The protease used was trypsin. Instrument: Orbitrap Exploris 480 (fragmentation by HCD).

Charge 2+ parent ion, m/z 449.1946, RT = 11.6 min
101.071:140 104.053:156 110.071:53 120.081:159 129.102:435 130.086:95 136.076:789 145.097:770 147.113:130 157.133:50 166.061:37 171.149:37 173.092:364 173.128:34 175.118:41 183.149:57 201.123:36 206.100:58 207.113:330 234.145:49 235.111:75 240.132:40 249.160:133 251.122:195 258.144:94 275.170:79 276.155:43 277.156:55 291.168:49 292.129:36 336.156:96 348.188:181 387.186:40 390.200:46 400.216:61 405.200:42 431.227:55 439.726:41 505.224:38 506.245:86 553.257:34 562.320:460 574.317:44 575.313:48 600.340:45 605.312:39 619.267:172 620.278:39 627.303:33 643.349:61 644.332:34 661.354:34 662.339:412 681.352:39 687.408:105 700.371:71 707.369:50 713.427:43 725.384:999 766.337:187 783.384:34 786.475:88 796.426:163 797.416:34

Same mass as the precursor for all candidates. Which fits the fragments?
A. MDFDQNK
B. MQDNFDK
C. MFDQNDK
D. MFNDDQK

D
Per candidate, the matched b and y ions number 2 for A, 2 for B, 3 for C and 6 for D.

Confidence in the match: 0.99
Fragment annotation: {"immonium Q": 101.071, "immonium M": 104.053, "immonium F": 120.081, "y1-H2O": 129.102, "y1-NH3": 130.086, "y1": 147.113, "a2": 251.122, "y2-NH3": 258.144, "y2": 275.170, "y3": 390.200, "y4": 505.224, "y5": 619.267, "y6": 766.337}
Looks chimeric with: TAYITGGSK, 2+, precursor 449.24. Ions: b2 173.092, y2 234.145, y3 291.168, b3 336.156, y4 348.188, y6 562.320, y7 725.384